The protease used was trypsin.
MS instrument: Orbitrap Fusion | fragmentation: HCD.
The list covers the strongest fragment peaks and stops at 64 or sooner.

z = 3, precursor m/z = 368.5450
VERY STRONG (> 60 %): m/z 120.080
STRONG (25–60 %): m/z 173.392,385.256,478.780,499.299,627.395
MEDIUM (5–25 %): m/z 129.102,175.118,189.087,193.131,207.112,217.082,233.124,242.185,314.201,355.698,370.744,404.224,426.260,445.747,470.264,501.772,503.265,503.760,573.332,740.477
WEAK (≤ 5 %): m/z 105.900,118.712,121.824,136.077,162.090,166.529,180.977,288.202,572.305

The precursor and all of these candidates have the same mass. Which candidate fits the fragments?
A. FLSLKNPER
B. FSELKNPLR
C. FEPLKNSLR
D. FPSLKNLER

B. Matched b and y fragment ions: 2 for A, 10 for B, 3 for C and 3 for D.

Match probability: 99%
Peak assignments: 120.080 -> immonium F | 499.299 -> y4 | 385.256 -> y3 | 478.780 -> y8²⁺ | 627.395 -> y5 | 175.118 -> y1 | 740.477 -> y6 | 217.082 -> int. SE | 207.112 -> a2 | 426.260 -> y7-H2O²⁺ | 370.744 -> y6²⁺ | 189.087 -> int. SE-CO | 470.264 -> y8-NH3²⁺ | 242.185 -> int. LK | 193.131 -> y3²⁺ | 314.201 -> y5²⁺ | 288.202 -> y2